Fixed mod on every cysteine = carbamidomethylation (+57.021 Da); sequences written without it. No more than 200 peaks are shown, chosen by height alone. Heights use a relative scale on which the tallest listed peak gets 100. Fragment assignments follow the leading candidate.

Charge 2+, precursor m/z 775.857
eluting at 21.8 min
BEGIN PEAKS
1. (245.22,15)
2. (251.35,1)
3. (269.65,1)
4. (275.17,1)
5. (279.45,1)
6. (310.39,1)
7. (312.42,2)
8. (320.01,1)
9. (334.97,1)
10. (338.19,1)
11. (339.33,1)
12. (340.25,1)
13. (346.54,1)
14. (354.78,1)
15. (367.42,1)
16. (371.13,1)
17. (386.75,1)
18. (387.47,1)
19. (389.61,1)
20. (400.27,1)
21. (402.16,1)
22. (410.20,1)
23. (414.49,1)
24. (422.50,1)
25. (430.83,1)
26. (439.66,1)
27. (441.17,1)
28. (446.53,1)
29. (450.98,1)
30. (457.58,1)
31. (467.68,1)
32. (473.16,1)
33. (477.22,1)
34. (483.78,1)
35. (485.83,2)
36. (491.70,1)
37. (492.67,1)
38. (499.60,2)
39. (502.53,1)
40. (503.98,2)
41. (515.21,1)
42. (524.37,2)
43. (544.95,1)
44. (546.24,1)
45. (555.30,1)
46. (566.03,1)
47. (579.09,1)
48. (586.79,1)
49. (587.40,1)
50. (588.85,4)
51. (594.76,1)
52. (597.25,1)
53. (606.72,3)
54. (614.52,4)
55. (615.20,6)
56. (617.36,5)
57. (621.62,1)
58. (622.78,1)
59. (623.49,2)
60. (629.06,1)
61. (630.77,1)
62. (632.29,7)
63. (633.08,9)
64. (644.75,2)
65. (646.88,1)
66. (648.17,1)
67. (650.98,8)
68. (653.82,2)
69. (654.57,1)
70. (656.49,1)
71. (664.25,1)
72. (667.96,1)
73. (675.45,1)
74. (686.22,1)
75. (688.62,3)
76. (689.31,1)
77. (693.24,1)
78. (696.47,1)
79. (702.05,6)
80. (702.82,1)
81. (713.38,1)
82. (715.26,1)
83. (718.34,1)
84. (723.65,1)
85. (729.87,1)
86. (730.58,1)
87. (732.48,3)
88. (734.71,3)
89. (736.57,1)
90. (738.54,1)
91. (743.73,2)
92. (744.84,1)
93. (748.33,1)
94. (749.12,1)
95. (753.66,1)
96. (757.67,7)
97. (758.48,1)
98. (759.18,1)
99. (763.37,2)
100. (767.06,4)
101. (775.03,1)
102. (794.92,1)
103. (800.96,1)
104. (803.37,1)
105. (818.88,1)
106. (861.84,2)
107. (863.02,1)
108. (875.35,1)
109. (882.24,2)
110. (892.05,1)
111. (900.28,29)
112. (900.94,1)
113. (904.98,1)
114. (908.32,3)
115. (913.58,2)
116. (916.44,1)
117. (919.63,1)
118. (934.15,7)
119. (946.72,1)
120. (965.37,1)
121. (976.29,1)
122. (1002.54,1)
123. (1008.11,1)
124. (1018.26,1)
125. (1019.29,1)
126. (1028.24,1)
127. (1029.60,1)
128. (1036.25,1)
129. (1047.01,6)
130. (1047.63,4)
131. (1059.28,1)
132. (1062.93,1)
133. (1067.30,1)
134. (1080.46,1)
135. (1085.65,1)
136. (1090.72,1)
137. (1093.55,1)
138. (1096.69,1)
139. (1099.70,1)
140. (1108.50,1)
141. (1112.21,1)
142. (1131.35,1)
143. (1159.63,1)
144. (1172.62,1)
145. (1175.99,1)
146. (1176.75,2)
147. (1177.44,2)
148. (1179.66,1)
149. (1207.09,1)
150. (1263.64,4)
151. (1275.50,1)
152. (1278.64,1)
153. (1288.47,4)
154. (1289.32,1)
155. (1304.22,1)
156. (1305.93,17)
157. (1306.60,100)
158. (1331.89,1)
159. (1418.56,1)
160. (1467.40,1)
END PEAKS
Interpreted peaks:
245.22 → y2
617.36 → y5
900.28 → y8
1047.63 → y9
524.37 → y9^2
588.85 → y10^2
1263.64 → y11
632.29 → y11^2
650.98 → b6
1177.44 → b11
1306.60 → b12
1288.47 → b12-18
767.06 → prec-18^2
1289.32 → b12-18 isotope
Leading candidate: SSISEFPADRSEPE [almost certain]
Modified residues: none
Molecular formula: C65H99N17O27
Bond coverage: 7 of 13
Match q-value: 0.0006
Species: Trichococcus patagoniensis
Observed mass: 1549.699 Da
Order not shown by the fragments: S1-I3, P7-D9, R10-S11, P13-E14

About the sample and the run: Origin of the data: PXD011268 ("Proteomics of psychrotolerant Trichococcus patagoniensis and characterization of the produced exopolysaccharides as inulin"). Sample organism: Trichococcus patagoniensis. Proteins were subjected to digestion with trypsin. Fragmentation: CID; instrument: LTQ Orbitrap. The fragment scans are low resolution (about ±0.5 m/z).